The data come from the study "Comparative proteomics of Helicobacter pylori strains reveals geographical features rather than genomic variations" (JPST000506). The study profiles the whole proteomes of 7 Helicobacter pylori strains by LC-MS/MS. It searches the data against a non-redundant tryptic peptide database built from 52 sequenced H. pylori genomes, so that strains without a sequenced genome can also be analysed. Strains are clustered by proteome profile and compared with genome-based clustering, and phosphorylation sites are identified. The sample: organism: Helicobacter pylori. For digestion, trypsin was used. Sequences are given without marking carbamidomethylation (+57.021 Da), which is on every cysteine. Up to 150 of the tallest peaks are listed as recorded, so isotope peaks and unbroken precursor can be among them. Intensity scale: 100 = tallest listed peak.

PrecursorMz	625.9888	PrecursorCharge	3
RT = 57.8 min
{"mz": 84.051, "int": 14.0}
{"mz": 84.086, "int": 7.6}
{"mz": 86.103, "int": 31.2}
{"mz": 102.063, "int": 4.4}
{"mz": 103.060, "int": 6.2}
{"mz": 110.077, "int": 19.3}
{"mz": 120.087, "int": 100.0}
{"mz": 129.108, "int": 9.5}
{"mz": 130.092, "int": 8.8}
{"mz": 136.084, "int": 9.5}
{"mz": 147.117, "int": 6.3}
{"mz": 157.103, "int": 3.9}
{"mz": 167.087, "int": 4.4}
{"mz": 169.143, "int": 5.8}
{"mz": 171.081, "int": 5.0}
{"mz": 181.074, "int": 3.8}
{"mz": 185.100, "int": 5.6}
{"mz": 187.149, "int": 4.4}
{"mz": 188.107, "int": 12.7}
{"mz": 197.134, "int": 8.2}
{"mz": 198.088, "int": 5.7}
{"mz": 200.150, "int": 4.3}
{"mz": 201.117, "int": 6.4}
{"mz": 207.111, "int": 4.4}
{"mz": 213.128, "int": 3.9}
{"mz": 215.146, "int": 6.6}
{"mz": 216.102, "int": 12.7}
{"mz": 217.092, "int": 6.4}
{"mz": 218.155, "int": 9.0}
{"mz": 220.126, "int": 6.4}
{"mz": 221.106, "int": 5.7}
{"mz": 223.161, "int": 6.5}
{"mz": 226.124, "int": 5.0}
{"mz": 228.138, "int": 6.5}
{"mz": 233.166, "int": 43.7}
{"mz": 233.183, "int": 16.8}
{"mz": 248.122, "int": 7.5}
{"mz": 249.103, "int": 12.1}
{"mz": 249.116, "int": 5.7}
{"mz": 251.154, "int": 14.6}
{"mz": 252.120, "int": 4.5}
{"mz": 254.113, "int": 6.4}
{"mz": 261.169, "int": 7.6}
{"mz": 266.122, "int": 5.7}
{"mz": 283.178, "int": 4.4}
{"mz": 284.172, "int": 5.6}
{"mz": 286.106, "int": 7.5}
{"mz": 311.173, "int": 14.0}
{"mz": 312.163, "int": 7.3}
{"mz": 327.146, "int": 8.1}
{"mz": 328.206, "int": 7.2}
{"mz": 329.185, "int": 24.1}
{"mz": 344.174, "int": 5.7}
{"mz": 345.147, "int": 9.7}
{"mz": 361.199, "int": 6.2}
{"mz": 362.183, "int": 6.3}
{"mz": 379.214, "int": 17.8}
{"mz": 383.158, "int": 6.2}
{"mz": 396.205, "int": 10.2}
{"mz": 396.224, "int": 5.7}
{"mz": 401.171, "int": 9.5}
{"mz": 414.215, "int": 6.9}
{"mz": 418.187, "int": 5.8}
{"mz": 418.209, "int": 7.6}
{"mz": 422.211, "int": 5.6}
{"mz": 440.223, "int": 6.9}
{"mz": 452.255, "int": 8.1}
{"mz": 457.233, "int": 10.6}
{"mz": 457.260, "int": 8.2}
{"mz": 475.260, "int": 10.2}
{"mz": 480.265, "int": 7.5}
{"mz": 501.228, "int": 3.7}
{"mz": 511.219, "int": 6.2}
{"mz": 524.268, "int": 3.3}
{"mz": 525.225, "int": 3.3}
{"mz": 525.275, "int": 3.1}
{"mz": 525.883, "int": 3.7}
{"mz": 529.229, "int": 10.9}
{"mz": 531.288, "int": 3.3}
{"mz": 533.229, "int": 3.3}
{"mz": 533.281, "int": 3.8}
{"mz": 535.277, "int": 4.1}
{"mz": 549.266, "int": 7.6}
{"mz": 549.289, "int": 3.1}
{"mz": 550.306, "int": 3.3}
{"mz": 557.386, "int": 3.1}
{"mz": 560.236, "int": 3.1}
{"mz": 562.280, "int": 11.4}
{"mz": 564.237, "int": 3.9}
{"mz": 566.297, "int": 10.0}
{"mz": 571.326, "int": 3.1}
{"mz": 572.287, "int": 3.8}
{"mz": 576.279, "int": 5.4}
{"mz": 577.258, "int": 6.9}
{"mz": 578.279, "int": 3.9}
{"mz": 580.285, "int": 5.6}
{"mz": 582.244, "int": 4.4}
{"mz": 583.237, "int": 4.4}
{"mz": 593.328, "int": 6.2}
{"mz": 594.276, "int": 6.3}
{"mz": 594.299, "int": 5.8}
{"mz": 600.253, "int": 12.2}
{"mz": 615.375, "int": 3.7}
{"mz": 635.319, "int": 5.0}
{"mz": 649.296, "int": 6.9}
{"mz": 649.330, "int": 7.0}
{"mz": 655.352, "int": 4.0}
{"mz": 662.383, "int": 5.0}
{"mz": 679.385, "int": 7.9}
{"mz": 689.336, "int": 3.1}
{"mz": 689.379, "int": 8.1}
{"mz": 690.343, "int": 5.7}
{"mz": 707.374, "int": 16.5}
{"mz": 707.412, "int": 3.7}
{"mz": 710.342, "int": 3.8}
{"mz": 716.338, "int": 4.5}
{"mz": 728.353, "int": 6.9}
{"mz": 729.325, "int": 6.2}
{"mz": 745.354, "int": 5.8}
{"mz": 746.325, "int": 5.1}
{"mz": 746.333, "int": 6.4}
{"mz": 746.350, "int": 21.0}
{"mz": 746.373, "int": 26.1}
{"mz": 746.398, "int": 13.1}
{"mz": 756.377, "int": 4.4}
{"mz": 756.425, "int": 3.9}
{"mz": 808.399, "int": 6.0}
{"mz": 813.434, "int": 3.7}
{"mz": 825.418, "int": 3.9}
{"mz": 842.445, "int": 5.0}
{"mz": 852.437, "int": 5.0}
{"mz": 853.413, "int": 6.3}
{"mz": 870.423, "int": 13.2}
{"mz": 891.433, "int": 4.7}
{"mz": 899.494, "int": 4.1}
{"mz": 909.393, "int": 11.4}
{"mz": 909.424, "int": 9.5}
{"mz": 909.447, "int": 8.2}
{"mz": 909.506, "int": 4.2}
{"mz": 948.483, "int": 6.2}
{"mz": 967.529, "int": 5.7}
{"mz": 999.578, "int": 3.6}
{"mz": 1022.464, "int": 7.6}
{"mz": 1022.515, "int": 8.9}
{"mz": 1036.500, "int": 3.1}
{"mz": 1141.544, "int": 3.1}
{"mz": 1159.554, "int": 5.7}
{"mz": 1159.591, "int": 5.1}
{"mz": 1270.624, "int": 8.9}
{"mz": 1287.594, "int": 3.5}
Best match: FLNTLQHLYPSSEQAK (very high)
Elemental formula: C85H130N22O26; Monoisotopic mass: 1874.9527 Da; Precursor mass error: -4.3 ppm; Matched intensity: 26%; Backbone bonds with an ion: 11 of 15; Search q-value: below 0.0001; Order taken from the database: F1-L2, N3-L5, E13-Q14
Peak identities: 147.117 (y1) | 201.117 (y2-NH3) | 218.155 (y2) | 233.166 (a2) | 261.169 (b2) | 328.206 (y3-H2O) | 329.185 (y3-NH3) | 345.147 (internal SEQ) | 379.214 (internal LQH) | 401.171 (internal PSSE) | 414.215 (internal HLY) | 457.233 (y4-H2O) | 475.260 (y4) | 480.265 (internal TLQH) | 529.229 (internal PSSEQ) | 562.280 (y5) | 571.326 (b5-H2O) | 580.285 (y10 2+) | 635.319 (y11-H2O 2+) | 649.330 (y6) | 728.353 (y7-H2O) | 729.325 (y7-NH3) | 746.373 (y7) | 808.399 (y14 2+) | 891.433 (y8-H2O) | 909.424 (y8) | 967.529 (b8) | 1022.515 (y9) | 1141.544 (y10-H2O) | 1159.591 (y10) | 1270.624 (y11-NH3) | 1287.594 (y11)